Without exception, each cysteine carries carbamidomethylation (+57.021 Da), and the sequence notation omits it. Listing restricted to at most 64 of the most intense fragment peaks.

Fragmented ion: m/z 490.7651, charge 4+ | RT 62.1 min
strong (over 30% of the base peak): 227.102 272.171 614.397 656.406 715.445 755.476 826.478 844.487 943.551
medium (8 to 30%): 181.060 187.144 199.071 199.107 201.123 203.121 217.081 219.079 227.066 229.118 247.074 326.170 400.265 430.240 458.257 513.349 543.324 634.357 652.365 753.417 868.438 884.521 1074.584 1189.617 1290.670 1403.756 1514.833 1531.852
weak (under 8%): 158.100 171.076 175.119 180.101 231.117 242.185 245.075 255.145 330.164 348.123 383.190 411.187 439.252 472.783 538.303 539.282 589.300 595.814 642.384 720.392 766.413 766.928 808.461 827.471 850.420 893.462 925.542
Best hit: EDALKLTDMVETTLKPR
Confidence in the match: confident
Modified residues: none
Monoisotopic mass: 1959.0347 Da
Precursor error: -1.7 ppm
Intensity explained: 66%
Bonds covered: 14 of 16
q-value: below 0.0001
Taxon: Sordaria macrospora
Residues the ladder does not order: E1-D2, A3-L4
Labelled peaks: y1 at 175.119 | y2 at 272.171 | y3 at 400.265 | y4 at 513.349 | y5 at 614.397 | y6 at 715.445 | y7 at 844.487 | y8 at 943.551 | y9 at 1074.584 | y10 at 1189.617 | y11 at 1290.670 | y12 at 1403.756 | y13 at 1531.852 | b2 at 245.075 | b16^2+ at 893.462 | y2-NH3 at 255.145 | y7-H2O at 826.478 | y7-NH3 at 827.471 | y8-H2O at 925.542 | y13-NH3 at 1514.833 | b2-H2O at 227.066 | b4-H2O at 411.187 | b5-H2O at 539.282 | b6-H2O at 652.365 | b7-H2O at 753.417 | b8-H2O at 868.438 | a2 at 217.081 | int. VE-CO at 201.123 | int. MV-CO at 203.121 | int. DM-CO at 219.079 | int. VE at 229.118 | int. MV at 231.117 | int. LK at 242.185 | int. DM at 247.074 | int. LTD at 330.164 | int. TDM at 348.123 | int. KLTD at 458.257

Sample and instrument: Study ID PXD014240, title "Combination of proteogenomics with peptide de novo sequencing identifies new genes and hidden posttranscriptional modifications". Species of origin: Sordaria macrospora. Experimental condition: strain: R19027 (wild type); genotype: wild type; genome: PRJNA391581; material: mycelium; time: 7 days; medium: BMM liquid medium; method: trypsin digestion, pH 8. The proteins were cleaved with trypsin.